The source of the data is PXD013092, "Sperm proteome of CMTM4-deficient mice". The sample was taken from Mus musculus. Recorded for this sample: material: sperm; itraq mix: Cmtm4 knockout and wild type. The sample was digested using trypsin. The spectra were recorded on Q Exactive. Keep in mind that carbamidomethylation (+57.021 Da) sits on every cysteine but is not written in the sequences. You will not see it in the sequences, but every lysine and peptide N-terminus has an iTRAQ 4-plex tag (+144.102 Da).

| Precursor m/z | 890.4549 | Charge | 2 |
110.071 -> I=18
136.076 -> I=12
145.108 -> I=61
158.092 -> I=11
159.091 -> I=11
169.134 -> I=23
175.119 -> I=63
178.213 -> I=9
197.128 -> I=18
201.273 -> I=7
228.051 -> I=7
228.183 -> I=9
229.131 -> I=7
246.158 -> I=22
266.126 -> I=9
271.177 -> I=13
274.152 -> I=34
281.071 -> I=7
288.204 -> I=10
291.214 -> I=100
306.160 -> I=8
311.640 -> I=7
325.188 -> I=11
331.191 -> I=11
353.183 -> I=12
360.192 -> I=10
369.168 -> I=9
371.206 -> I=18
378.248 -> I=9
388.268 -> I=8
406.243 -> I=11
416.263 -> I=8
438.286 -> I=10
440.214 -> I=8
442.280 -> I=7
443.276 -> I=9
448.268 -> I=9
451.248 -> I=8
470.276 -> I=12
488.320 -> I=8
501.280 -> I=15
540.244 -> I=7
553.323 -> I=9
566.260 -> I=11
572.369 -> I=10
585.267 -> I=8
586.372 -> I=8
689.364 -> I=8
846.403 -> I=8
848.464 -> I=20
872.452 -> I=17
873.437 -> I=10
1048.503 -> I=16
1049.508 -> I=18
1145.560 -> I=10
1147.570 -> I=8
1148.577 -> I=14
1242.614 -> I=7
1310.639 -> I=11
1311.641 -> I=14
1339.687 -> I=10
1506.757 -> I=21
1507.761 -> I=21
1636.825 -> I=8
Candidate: EPVYVTSFCHQLR [0.99]
PTMs: only the fixed ones; Elemental formula: C77[13C]3H122N21[15N]O22S; Calculated mass: 1778.8896 Da; Precursor mass error: +3.2 ppm; Protein: Broad substrate specificity ATP-binding cassette transporter ABCG2 (Abcg2, Q7TMS5); Protein positions: 366-378; Neutral mass: 1778.895 Da; Order taken from the database: T6-C9
Interpreted peaks: 175.119 is y(1), 288.204 is y(2), 416.263 is y(3), 553.323 is y(4), 1048.503 is y(8), 1147.570 is y(9), 1310.639 is y(10), 1506.757 is y(12), 274.152 is b(1), 371.206 is b(2), 470.276 is b(3), 158.092 is y(1)-NH3, 271.177 is y(2)-NH3, 246.158 is a(1), 442.280 is a(3), 360.192 is PVY internal, 110.071 is H immonium, 136.076 is Y immonium, 145.108 is tag ion, 1049.508 is y(8) isotope, 1311.641 is y(10) isotope, 1507.761 is y(12) isotope